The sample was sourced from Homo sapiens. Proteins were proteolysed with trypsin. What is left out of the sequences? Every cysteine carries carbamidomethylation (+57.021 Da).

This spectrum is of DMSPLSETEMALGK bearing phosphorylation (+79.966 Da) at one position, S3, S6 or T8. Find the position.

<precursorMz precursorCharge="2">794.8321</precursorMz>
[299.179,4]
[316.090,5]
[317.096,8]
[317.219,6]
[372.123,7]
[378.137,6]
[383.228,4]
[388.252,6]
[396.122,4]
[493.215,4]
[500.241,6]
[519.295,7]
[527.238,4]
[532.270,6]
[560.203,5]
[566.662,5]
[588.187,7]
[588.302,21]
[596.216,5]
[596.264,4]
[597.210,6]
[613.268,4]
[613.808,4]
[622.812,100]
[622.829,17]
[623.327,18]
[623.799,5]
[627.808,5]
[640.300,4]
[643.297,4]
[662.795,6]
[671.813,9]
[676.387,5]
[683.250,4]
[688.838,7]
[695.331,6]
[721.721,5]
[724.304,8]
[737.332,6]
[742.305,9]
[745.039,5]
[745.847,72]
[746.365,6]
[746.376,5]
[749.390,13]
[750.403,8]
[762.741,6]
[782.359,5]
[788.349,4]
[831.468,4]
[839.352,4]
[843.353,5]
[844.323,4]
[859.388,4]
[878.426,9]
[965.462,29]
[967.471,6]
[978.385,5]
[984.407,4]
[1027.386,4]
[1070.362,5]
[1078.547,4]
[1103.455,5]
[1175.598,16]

The modification sits at S3, so the peptide is DMS(+79.97)PLSETEMALGK. The evidence from y11++ at 588.302, y9+ at 965.462 and y11+ at 1175.598 fits S3 and not S6. The ions y11++ at 588.302, y9+ at 965.462 and y11+ at 1175.598 fit S3 and not T8.

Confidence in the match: very high
Marked peaks:
- b3-H3PO4+, 316.090
- y3+, 317.219
- y4+, 388.252
- y5+, 519.295
- y11++, 588.302
- b6-H3PO4+, 613.268
- y12-H3PO4++, 622.812
- y12-H2O++, 662.795
- y12++, 671.813
- y13++, 737.332
- b7-H3PO4+, 742.305
- precursor-H3PO4++, 745.847
- y7+, 749.390
- b8-H3PO4+, 843.353
- y8+, 878.426
- y9+, 965.462
- b9+, 1070.362
- y10+, 1078.547
- b10-H3PO4+, 1103.455
- y11+, 1175.598